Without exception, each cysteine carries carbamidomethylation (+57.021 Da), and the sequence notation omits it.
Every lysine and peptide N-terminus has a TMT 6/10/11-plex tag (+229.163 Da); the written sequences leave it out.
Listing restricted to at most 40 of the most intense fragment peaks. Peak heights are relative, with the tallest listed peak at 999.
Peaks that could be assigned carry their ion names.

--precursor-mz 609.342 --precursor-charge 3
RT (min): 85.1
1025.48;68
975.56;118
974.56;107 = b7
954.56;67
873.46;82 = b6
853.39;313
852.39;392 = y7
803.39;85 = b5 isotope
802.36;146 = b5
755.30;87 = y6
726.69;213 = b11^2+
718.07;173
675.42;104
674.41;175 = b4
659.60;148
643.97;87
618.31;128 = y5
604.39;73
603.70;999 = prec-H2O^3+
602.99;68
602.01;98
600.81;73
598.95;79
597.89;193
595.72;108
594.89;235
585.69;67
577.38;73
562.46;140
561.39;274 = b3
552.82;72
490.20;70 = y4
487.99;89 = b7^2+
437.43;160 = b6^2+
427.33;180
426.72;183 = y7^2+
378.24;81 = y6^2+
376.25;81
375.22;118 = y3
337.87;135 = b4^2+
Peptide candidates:
1. ALFLQATPHQDISR (99%)
Chemical formula: C79[13C]4H133N22[15N]O23 | Monoisotopic mass: 1825.0049 Da | Bond coverage: 9 of 13 | Source protein: Meteorin (METRN, Q9UJH8) | Position in protein: 128-141 | Observed mass: 1825.004 Da | Order taken from the database: A1-F3, I12-R14

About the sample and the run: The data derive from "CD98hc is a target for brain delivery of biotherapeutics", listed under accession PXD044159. The specimen is from Homo sapiens. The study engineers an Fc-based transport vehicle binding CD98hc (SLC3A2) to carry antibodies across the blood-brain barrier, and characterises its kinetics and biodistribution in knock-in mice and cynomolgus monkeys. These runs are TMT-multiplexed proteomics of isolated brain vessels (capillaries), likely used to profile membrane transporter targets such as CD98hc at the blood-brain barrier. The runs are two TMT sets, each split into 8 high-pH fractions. The protein sample was treated with trypsin for digestion. Fragment spectra were generated by CID and measured on Orbitrap Fusion. Expect fragment mass errors of up to 0.5 m/z.